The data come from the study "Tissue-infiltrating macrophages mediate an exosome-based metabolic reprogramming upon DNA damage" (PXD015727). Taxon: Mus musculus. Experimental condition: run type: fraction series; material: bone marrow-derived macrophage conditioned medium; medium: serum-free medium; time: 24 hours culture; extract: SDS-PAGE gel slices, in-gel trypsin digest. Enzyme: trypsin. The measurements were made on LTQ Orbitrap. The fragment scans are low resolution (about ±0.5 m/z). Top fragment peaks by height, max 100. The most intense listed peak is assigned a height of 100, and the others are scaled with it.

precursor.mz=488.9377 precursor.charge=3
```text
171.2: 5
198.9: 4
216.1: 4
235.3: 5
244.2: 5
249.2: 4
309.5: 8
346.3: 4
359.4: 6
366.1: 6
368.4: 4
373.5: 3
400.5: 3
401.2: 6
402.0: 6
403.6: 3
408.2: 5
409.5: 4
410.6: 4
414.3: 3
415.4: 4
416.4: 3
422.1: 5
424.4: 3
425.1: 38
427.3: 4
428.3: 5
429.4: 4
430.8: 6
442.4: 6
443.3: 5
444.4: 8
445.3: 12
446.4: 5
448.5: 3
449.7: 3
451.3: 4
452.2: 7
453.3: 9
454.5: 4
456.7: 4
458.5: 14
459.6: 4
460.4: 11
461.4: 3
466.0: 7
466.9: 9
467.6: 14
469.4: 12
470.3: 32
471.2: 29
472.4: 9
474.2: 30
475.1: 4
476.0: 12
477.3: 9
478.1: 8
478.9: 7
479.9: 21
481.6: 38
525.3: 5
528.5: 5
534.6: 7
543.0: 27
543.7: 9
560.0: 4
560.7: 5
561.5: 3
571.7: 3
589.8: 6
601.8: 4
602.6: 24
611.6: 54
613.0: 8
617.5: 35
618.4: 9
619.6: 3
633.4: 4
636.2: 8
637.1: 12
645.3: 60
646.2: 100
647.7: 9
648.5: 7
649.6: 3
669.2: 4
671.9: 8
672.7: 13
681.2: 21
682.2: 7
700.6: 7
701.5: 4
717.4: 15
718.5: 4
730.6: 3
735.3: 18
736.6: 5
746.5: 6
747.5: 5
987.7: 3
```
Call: (cam)-GEHPGLSIGDVAKK (confidence 55%) or GE(cam)HPGLSIGDVAKK (confidence 10%)
Ion assignments (top candidate): a2 = 216.1 | y6(2+) = 309.5 | y3 = 346.3 | b8(2+) = 425.1 | y4 = 445.3 | y4+i = 446.4 | b9(2+) = 453.3 | y11(2+) = 543.0 | y12(2+) = 611.6 | y6 = 617.5 | y6+i = 618.4 | b7-H2O = 717.4 | b7-H2O+i = 718.5 | b7 = 735.3 | y10 = 987.7